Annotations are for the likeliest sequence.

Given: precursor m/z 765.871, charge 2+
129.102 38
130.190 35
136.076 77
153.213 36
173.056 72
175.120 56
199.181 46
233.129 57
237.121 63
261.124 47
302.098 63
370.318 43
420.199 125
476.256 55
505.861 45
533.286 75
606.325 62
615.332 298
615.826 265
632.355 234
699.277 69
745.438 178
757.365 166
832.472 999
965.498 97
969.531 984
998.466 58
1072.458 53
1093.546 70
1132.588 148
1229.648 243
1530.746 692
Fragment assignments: 175.12 [y1]; 420.20 [y3]; 533.29 [y4]; 632.36 [y5]; 745.44 [y6]; 832.47 [y7]; 969.53 [y8]; 1132.59 [y9]; 1229.65 [y10]; 615.33 [y10 2+]; 173.06 [b2]; 302.10 [b3]; 699.28 [b6]; 998.47 [b9]; 476.26 [y8-H2O 2+]; 606.33 [y10-H2O 2+]; 1093.55 [b10-H2O]; 757.37 [prec-NH3 2+]; 1530.75 [prec]; 233.13 [internal-PY-CO]; 261.12 [internal-PY]; 136.08 [Y immonium]
Peptide: N(+0.98)GEPYHSLVIMNR [almost certain, 98%]
PTMs: deamidation on N1
Elemental formula: C66H103N19O21S
Explained intensity: 87%
Backbone bonds with an ion: 10 of 12
Observed mass: 1529.727 Da
Order not fixed by the main ion series: N1-G2, M11-N12

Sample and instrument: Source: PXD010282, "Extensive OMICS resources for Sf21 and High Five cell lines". The study covers Spodoptera frugiperda and Trichoplusia ni. Sample details: strain: High Five; material: cells; extract: tryptic peptides, high pH reversed-phase prefractionated; method: MaxQuant Andromeda peak list, HCD FTMS. The protease used was trypsin. Note that fragments of known charge are reported as if singly charged.